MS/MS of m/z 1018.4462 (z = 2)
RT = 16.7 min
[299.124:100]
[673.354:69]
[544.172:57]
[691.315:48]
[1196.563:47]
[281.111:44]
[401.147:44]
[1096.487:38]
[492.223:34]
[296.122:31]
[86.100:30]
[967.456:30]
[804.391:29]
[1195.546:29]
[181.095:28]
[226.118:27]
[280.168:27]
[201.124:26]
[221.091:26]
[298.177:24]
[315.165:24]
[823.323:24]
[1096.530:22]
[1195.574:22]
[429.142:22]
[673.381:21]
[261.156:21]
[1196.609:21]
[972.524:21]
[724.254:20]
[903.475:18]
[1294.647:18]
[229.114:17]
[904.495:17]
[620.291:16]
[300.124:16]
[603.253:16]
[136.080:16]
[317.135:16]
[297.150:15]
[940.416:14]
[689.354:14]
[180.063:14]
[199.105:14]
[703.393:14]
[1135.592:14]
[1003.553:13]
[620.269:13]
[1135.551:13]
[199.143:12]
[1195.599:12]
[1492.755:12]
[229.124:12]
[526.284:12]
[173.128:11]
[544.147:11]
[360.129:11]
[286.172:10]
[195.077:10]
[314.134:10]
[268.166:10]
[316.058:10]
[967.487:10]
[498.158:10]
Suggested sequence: C(pyrocam)GDIDPTVVEYIAQC(cam)ANK, leaning, 70%
Observed mass: 2034.878 Da
Fragment ions:
mz,ion
261.156,y2
492.223,y4
620.291,y5
691.315,y6
804.391,y7
967.456,y8
1096.530,y9
1195.574,y10
1294.647,y11
1492.755,y13
316.058,b3
429.142,b4
544.172,b5
940.416,b9
315.165,y3-NH3
603.253,y5-NH3
689.354,y12-H2O++
724.254,b7-H2O
823.323,b8-H2O
401.147,a4
280.168,internal PTV-H2O
296.122,internal DPT-H2O
298.177,internal PTV
314.134,internal DPT
526.284,internal PTVVE

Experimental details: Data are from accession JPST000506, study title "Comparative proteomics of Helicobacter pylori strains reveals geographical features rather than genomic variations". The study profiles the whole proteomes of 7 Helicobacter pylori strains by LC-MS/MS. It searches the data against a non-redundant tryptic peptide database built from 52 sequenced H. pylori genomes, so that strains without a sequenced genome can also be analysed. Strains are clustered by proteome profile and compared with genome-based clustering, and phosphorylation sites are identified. Experimental condition: organism: Helicobacter pylori. Digestion enzyme: trypsin.